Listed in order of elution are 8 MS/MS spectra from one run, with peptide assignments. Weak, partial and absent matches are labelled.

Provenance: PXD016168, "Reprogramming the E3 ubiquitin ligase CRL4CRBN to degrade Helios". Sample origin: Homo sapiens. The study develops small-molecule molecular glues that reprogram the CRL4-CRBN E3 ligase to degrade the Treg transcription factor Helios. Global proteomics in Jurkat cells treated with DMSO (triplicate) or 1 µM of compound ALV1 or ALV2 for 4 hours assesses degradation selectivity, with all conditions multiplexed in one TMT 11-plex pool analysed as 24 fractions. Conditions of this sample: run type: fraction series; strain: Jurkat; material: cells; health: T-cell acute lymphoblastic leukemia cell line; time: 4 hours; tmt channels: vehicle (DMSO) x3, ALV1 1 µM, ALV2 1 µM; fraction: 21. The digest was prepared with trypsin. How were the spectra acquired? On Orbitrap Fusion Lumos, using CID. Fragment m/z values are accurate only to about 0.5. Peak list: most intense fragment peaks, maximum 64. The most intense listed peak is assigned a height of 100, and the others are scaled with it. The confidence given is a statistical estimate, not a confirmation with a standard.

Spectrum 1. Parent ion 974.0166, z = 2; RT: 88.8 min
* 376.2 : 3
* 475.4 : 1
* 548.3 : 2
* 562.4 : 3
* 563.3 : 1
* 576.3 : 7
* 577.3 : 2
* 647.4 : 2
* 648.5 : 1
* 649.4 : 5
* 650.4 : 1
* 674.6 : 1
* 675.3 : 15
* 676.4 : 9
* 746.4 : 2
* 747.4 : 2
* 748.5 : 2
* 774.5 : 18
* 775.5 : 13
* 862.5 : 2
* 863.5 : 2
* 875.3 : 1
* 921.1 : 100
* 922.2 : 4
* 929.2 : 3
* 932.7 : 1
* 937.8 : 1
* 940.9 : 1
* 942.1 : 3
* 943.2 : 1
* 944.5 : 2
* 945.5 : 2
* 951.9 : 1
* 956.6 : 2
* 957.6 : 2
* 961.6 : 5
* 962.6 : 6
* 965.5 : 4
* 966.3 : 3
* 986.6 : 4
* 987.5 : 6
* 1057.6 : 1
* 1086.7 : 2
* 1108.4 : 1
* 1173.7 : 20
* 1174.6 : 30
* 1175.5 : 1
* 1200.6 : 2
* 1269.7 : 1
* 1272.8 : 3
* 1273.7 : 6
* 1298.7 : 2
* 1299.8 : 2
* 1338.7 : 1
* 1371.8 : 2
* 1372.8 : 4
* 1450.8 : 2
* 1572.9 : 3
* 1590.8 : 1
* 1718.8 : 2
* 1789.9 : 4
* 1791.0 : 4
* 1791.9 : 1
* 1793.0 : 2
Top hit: (tmt)-GC(cam)EVVPDVNVSGQ(deam)K(tmt)
Probability: 60%
Other possibilities: (tmt)-GC(cam)EVVPDVN(deam)VSGQK(tmt) (prob. 35%)
Fragment matches, assuming the first: y1 = 376.2 | a3 = 548.3 | y3 = 562.4 | y3 13C = 563.3 | b3 = 576.3 | b3 13C = 577.3 | y4 = 649.4 | y4 13C = 650.4 | b4 = 675.3 | a5 = 746.4 | b5 = 774.5 | y6 = 862.5 | y7 = 961.6 | b7 = 986.6 | y9 = 1173.7 | y10 = 1272.8 | b10 = 1298.7 | y11 = 1371.8

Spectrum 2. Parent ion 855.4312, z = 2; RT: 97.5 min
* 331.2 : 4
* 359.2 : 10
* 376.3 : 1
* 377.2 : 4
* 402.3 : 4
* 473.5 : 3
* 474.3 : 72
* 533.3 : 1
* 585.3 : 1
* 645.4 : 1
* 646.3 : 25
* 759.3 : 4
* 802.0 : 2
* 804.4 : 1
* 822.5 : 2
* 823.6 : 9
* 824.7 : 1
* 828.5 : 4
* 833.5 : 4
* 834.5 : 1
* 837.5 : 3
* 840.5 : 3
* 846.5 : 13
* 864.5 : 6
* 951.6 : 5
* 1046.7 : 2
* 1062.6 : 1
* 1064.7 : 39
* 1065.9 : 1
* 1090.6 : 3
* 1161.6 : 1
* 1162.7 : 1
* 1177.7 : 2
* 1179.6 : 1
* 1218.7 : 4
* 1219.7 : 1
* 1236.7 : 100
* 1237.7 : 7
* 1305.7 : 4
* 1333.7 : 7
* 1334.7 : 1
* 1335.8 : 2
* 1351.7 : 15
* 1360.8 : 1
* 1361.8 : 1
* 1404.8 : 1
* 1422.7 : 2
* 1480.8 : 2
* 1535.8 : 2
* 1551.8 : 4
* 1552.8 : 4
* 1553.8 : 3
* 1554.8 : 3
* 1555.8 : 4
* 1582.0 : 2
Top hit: (tmt)-EN(deam)GDLSPFSGTSLR
Probability: 98%
Other possibilities: nothing close
Monoisotopic mass: 1708.8471 Da
Fragment matches: a1 = 331.2 | b1 = 359.2 | b2 = 474.3 | y5 = 533.3 | b4 = 646.3 | b5 = 759.3 | b6-H2O = 828.5 | y8 = 864.5 | y9 = 951.6 | y10-H2O = 1046.7 | y10 = 1064.7 | y10 13C = 1065.9 | b8 = 1090.6 | y11-H2O = 1161.6 | b9 = 1177.7 | y12-H2O = 1218.7 | y12 = 1236.7 | y12 13C = 1237.7 | y13-H2O = 1333.7 | y13 = 1351.7 | b12-H2O = 1404.8 | b12 = 1422.7 | b13 = 1535.8

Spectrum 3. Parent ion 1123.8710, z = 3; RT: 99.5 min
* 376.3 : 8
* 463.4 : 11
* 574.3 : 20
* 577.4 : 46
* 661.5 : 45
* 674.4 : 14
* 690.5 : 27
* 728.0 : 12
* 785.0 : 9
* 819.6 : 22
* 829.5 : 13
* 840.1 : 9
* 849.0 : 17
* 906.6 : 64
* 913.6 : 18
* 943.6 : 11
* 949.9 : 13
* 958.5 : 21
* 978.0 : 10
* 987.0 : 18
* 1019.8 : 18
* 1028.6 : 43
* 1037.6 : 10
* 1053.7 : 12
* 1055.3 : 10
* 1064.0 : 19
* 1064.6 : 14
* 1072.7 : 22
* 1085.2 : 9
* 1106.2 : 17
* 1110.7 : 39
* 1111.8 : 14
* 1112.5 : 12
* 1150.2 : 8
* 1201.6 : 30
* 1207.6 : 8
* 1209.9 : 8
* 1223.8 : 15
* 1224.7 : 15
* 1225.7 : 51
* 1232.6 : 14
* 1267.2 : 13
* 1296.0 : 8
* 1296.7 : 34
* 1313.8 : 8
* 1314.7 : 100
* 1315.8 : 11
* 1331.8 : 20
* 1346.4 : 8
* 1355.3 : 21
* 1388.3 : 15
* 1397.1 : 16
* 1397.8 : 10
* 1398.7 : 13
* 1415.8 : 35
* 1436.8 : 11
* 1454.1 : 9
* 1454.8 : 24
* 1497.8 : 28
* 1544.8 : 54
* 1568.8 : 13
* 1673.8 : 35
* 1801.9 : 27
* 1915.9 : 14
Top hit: (tmt)-GESASPANEEITEEQNGTAN(deam)GFSEINSK(tmt)
Probability: 95%
Other possibilities: nothing close
Monoisotopic mass: 3368.5898 Da
Fragment matches: y1 = 376.3 | y2 = 463.4 | b4 = 574.3 | y3 = 577.4 | b5 = 661.5 | y4 = 690.5 | y12^2+ = 728.0 | y13^2+ = 785.0 | y5 = 819.6 | b7 = 829.5 | y14-H2O^2+ = 840.1 | y14^2+ = 849.0 | y6 = 906.6 | y15^2+ = 913.6 | b8 = 943.6 | b16^2+ = 958.5 | y16^2+ or b17-H2O^2+ = 978.0 | b17^2+ = 987.0 | y17-H2O^2+ = 1019.8 | y17^2+ = 1028.6 | b18^2+ = 1037.6 | y7 = 1053.7 | b9 = 1072.7 | y18^2+ = 1085.2 | y8 = 1110.7 | y8 13C = 1111.8 | b10 = 1201.6 | y9-H2O = 1207.6 | b22-H2O^2+ = 1223.8 | y9 = 1225.7 | b22^2+ = 1232.6 | b23-H2O^2+ = 1267.2 | y10 = 1296.7 | b11 = 1314.7 | b11 13C = 1315.8 | b24-H2O^2+ = 1331.8 | y23-H2O^2+ = 1346.4 | y23^2+ = 1355.3 | b25-H2O^2+ = 1388.3 | b25^2+ = 1397.1 | y11 = 1397.8 | y24^2+ or b12-NH3 = 1398.7 | b12 = 1415.8 | y12-H2O = 1436.8 | b26^2+ = 1454.1 | y12 = 1454.8 | b27^2+ = 1497.8 | b13 = 1544.8 | y13 = 1568.8 | b14 = 1673.8 | b15 = 1801.9 | b16 = 1915.9

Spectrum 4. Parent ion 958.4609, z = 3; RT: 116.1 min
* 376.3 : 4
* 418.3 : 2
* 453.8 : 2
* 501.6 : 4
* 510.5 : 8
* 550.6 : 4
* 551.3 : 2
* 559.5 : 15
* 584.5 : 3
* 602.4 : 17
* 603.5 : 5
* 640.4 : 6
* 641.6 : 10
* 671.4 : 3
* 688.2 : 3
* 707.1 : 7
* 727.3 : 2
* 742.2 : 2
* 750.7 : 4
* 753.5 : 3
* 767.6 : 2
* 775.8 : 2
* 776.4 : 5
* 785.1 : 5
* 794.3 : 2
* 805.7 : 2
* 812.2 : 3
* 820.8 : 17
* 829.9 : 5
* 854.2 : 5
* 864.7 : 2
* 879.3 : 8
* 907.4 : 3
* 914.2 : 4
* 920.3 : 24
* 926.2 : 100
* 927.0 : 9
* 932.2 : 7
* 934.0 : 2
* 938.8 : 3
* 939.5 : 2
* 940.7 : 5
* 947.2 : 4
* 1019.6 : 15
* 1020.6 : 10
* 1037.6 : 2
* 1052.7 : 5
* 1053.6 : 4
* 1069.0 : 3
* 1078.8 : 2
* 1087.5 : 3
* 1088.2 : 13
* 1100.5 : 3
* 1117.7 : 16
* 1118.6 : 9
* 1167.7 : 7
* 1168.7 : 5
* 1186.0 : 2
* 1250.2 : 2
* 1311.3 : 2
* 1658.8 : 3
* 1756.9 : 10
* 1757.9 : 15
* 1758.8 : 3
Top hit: (tmt)-HGTDLWIDNMSSAVPNHS(ph)PEK(tmt)
Probability: 90%
Other possibilities: nothing close
Monoisotopic mass: 2872.3621 Da
Fragment matches: y5^2+ = 453.8 | y7-H3PO4^2+ = 510.5 | y7^2+ = 559.5 | y3 = 602.4 | y3 13C = 603.5 | b4 = 640.4 | b9^2+ = 641.6 | y4-H3PO4 = 671.4 | y10^2+ = 688.2 | b10^2+ = 707.1 | b11^2+ = 750.7 | b5 = 753.5 | b13-H2O^2+ = 820.8 | y13^2+ = 854.2 | b14^2+ = 879.3 | precursor-H3PO4^3+ = 926.2 | b6 = 939.5 | y7-H3PO4 = 1019.6 | y6 = 1020.6 | b7 = 1052.7 | b7 13C = 1053.6 | b18-H3PO4^2+ = 1087.5 | y7-NH3 = 1100.5 | y7 = 1117.7 | y7 13C = 1118.6 | b8 = 1167.7 | b8 13C = 1168.7 | b14 = 1756.9

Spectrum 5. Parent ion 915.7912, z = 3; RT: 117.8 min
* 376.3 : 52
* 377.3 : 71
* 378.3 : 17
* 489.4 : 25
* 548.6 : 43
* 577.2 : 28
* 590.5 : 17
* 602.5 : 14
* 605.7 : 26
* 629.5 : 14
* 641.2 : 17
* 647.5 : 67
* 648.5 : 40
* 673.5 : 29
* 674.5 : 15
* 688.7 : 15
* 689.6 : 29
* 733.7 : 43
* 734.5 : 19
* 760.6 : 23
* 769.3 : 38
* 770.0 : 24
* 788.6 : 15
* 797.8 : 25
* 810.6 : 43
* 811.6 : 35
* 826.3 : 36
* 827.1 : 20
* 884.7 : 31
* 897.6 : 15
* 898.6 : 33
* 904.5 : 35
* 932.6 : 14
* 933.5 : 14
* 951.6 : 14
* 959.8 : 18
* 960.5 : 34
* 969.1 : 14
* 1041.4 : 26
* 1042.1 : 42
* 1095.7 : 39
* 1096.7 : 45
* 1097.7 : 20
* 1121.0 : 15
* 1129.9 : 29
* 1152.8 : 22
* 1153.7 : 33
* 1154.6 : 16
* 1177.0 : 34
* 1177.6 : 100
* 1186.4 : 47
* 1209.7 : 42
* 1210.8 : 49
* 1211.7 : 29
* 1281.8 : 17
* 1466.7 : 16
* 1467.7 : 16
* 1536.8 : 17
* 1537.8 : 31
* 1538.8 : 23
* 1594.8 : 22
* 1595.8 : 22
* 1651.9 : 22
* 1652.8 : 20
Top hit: (tmt)-FPGAAN(deam)GSSC(cam)GSAAAGGPTSYGTLK(tmt)
Probability: 90%
Other possibilities: nothing close
Monoisotopic mass: 2744.3481 Da
Fragment matches: y1 = 376.3 | b1 = 377.3 | b1 13C = 378.3 | y2 = 489.4 | y8^2+ = 548.6 | y9^2+ = 577.2 | y3 = 590.5 | b4 = 602.5 | y10^2+ = 605.7 | y4-H2O = 629.5 | y11^2+ = 641.2 | y4 = 647.5 | b5 = 673.5 | b5 13C = 674.5 | b14^2+ = 733.7 | b15^2+ = 769.3 | b16-H2O^2+ or b6 = 788.6 | b16^2+ = 797.8 | y5 = 810.6 | b17^2+ = 826.3 | y6 = 897.6 | b8 = 932.6 | b20-H2O^2+ = 959.8 | y8 = 1095.7 | y9 = 1152.8 | y10 = 1209.7 | b15 = 1536.8

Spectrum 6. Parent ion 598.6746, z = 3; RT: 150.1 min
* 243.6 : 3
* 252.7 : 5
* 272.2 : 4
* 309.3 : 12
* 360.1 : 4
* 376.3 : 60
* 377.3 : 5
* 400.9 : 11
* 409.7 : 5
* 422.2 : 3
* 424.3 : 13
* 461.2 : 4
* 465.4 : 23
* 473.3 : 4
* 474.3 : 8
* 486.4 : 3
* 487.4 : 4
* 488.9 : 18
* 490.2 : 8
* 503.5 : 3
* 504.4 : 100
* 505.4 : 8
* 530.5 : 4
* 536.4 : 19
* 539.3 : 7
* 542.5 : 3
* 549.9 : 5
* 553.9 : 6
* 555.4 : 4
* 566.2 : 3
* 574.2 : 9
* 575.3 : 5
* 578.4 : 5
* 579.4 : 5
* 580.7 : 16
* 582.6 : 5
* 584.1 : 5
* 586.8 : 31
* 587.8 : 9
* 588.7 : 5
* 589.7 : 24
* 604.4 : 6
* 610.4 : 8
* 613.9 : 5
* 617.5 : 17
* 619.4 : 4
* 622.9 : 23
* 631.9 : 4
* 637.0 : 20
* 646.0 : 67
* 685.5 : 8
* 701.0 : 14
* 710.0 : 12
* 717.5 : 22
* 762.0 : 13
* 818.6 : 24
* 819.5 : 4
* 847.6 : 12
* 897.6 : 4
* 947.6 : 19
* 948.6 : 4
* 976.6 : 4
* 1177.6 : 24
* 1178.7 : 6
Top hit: (tmt)-FLNLTEN(deam)DIQK(tmt)
Probability: 95%
Other possibilities: nothing close
Monoisotopic mass: 1792.9977 Da
Fragment matches: y2^2+ = 252.7 | y3^2+ = 309.3 | y1 = 376.3 | b5-H2O^2+ = 400.9 | b5^2+ = 409.7 | y5^2+ = 424.3 | b6-H2O^2+ = 465.4 | b6^2+ = 474.3 | y2-H2O = 486.4 | y2-NH3 = 487.4 | y6^2+ = 488.9 | b2 = 490.2 | y2 = 504.4 | y2 13C = 505.4 | y7^2+ = 539.3 | y8-H2O^2+ = 586.8 | b8^2+ = 589.7 | b3 = 604.4 | y3 = 617.5 | b9-H2O^2+ = 637.0 | b9^2+ = 646.0 | b4 = 717.5 | b5 = 818.6 | b5 13C = 819.5 | y5 = 847.6 | b6 = 947.6 | b6 13C = 948.6 | y6 = 976.6 | b8 = 1177.6 | b8 13C = 1178.7

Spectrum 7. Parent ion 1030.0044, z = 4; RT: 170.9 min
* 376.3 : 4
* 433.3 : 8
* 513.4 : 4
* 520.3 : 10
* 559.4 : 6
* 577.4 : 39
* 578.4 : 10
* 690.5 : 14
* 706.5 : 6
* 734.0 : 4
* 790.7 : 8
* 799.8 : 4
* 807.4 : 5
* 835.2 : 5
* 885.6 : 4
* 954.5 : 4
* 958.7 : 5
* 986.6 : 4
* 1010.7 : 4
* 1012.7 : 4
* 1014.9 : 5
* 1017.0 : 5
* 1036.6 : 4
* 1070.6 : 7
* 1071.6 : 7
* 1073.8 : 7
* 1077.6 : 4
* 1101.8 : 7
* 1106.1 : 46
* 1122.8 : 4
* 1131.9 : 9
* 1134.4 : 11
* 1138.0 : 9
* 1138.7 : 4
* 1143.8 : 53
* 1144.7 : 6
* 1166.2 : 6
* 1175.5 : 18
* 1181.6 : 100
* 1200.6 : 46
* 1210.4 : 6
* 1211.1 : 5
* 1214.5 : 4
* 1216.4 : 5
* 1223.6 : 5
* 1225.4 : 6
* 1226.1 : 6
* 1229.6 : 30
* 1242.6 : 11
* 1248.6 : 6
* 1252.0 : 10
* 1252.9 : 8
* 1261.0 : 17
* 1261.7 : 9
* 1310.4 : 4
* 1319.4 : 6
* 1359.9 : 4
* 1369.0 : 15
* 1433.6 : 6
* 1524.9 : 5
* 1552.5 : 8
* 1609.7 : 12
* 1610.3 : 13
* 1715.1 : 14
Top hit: HSTPIGISNYPESTIATSDVMSESMVETHDPILGSGK(tmt)
Probability: 90%
Other possibilities: nothing close
Monoisotopic mass: 4115.9870 Da
Fragment matches: y1 = 376.3 | y2 = 433.3 | y3 = 520.3 | y4-H2O = 559.4 | y4 = 577.4 | y4 13C = 578.4 | y5 = 690.5 | b7 = 706.5 | b17^2+ = 885.6 | y16^2+ = 958.7 | b19^2+ = 986.6 | b10 = 1070.6 | y18^2+ = 1073.8 | b21^2+ = 1101.8 | y21^2+ = 1225.4 | y22-H2O^2+ or y22-NH3^2+ = 1252.0 | y22^2+ = 1261.0 | b30^2+ = 1609.7

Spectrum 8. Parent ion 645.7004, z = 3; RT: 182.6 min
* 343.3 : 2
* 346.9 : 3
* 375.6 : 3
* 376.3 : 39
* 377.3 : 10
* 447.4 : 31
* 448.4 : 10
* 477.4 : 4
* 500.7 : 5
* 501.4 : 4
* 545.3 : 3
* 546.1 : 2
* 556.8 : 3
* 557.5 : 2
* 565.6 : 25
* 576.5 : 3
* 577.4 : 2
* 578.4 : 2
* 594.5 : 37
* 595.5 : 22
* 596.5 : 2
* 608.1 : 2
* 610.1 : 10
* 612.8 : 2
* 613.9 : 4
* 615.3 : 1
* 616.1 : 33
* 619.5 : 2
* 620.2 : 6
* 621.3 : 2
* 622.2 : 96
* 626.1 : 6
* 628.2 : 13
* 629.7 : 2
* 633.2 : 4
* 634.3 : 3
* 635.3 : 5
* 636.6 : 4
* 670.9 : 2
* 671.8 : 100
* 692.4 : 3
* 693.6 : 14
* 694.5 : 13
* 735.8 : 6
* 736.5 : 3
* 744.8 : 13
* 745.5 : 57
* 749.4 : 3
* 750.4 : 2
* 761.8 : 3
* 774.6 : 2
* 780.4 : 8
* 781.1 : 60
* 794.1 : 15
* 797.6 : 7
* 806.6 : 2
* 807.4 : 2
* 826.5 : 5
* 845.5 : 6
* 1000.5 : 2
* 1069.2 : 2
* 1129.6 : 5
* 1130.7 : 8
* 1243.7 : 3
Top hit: (tmt)-DLEGENIEIVFAK(tmt)
Probability: 90%
Other possibilities: nothing close
Monoisotopic mass: 1934.0766 Da
Fragment matches: y1 = 376.3 | y1 13C = 377.3 | y2 = 447.4 | y2 13C = 448.4 | b8^2+ = 565.6 | y3-H2O = 576.5 | y3-H2O 13C = 577.4 | y3 = 594.5 | b9^2+ = 622.2 | b10^2+ = 671.8 | y4 = 693.6 | b11^2+ = 744.8 | b12^2+ = 780.4 | b7 = 1000.5 | b8 = 1129.6